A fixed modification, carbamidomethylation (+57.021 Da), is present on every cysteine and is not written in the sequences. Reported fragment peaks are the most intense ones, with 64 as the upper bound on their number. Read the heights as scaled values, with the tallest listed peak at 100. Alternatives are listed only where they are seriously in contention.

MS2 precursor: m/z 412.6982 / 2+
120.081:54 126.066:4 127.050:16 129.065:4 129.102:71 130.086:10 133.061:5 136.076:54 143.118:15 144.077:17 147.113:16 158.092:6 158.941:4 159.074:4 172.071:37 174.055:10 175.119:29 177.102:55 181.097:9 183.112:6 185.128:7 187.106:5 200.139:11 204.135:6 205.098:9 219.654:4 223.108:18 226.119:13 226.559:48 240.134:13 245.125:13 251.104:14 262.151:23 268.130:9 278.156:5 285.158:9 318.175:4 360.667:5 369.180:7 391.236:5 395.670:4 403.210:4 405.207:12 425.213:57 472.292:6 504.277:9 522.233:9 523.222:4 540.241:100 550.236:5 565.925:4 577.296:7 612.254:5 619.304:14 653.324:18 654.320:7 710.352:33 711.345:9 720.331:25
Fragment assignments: immonium Y (136.076); a2+ (144.077); y1-NH3+ (158.092); b2+ (172.071); y1+ (175.119); int. YS-CO (223.108); y2-NH3+ (245.125); int. YS (251.104); y2+ (262.151); b3-NH3+ (268.130); b3+ (285.158); y3+ (425.213); y4-H2O+ (522.233); y4-NH3+ (523.222); y4+ (540.241); y5+ (653.324); y6+ (710.352)
Top hit: NGLDYSR
Certainty: very high, 99%
Other contenders: nothing close
Mass error: -0.7 ppm
Matched intensity: 46%
Bonds covered: 6 of 6
Organism: Fervidobacterium pennivorans

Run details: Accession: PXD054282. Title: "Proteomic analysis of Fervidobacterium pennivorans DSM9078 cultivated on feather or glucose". The sample was obtained from Fervidobacterium pennivorans DSM 9078. Sample conditions: strain: DSM 9078; genome: CP003260. Protein digestion was performed with trypsin. Note that the instrument was Orbitrap Exploris 480.